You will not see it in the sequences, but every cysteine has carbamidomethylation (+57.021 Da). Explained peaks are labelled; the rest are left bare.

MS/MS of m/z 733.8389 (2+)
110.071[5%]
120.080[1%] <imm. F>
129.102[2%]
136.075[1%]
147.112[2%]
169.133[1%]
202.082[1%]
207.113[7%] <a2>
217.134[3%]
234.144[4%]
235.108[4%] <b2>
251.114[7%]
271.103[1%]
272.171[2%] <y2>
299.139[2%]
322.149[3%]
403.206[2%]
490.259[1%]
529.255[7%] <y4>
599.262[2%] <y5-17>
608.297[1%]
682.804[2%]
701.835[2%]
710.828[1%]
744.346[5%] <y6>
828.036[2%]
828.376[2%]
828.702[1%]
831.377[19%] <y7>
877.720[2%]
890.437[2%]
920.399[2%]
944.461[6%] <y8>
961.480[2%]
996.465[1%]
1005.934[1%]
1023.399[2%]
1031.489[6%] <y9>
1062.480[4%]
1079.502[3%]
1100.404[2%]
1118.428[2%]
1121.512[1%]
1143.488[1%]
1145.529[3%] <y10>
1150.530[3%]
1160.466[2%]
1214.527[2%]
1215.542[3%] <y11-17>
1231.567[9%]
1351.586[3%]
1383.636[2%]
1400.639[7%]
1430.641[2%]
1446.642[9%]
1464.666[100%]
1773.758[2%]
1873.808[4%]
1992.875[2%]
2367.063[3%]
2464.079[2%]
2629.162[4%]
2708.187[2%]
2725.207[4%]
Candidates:
- SFSNSLSQSPCPR (99%)
Modifications: only the fixed ones; Molecular formula: C60H95N19O22S; Calculated mass: 1465.6620 Da; Matched intensity: 22%; Cleavages seen: 8 of 12; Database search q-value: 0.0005; Observed mass: 1465.663 Da; Order taken from the database: S1-F2, Q8-S9, P10-C11, P12-R13

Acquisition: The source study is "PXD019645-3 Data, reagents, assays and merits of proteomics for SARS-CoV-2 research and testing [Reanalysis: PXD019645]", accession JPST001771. Proteolysis was carried out with trypsin. The instrument used was Orbitrap Fusion Lumos.